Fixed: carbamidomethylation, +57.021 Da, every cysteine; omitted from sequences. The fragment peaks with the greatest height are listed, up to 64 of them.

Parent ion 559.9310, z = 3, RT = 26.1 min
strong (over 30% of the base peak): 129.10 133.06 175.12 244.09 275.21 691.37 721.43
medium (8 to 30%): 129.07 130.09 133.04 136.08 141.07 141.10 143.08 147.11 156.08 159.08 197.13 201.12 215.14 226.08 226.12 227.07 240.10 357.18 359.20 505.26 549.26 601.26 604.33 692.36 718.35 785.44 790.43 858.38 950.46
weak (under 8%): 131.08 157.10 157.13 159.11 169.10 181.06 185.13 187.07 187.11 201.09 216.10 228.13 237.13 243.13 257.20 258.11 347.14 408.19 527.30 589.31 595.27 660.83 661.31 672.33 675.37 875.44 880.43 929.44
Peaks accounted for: 129.10 (y(1)-H2O) | 130.09 (y(1)-NH3) | 133.04 (imm(C(cam))) | 147.11 (y(1)) | 187.11 (y(3)-NH3 2+) | 216.10 (a(2)) | 226.08 (b(2)-H2O) | 227.07 (b(2)-NH3) | 244.09 (b(2)) | 257.20 (y(2)-H2O) | 275.21 (y(2)) | 347.14 (int(CVS)) | 357.18 (b(3)) | 505.26 (y(4)) | 595.27 (y(10)-H2O 2+) | 604.33 (y(5)) | 661.31 (y(11) 2+) | 691.37 (y(6)) | 790.43 (y(7)) | 950.46 (y(8))
ID: DQLNEQCVSVDDKK (firm, 99%)
Modified residues: only the fixed ones
Precursor mass error: +2.1 ppm
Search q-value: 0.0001
Protein match: Cysteinyl-tRNA ligase anticodon binding domain-containing protein (PANT1444_LOCUS14450, A0A7S0HRE2)
Measured neutral mass: 1676.771 Da
Order not fixed by the main ion series: D1-Q2, N4-Q6

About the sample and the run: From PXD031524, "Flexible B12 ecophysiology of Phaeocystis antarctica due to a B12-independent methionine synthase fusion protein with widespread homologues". Sampled organism(s): Phaeocystis antarctica. Protease: trypsin. The instrument in this experiment was Q Exactive.